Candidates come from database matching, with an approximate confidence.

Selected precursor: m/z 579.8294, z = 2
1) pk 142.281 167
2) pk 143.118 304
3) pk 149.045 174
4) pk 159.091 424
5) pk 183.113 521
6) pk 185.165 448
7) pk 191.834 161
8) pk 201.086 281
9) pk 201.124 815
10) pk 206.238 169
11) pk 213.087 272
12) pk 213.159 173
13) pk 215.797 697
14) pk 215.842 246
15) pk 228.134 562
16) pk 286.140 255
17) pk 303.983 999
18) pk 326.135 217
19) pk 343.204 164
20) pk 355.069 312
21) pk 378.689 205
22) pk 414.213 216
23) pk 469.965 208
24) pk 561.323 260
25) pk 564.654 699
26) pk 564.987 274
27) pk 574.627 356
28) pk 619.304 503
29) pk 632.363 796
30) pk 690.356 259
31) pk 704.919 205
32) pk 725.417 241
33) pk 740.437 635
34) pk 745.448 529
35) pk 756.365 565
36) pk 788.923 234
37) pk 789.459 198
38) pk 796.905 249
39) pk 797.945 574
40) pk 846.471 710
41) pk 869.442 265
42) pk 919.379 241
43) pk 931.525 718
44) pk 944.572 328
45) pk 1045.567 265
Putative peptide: INWLADVSLK
Confidence in the match: 99%
Modified residues: none
Molecular formula: C54H87N13O15
Calculated mass: 1157.6445 Da
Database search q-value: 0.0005
Taxon: Bos taurus
Neutral mass: 1157.644 Da
Fragment ions:
imm(W): 159.091
b2: 228.134
internal ADV: 286.140
b3: 414.213
y5: 561.323
y6: 632.363
y7: 745.448
y8: 931.525
y9: 1045.567

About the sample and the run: The analysed material came from Bos taurus. Recorded for this sample: material: hypothalamic arcuate nucleus. Protein cleavage by trypsin. These are HCD spectra acquired on Q Exactive HF.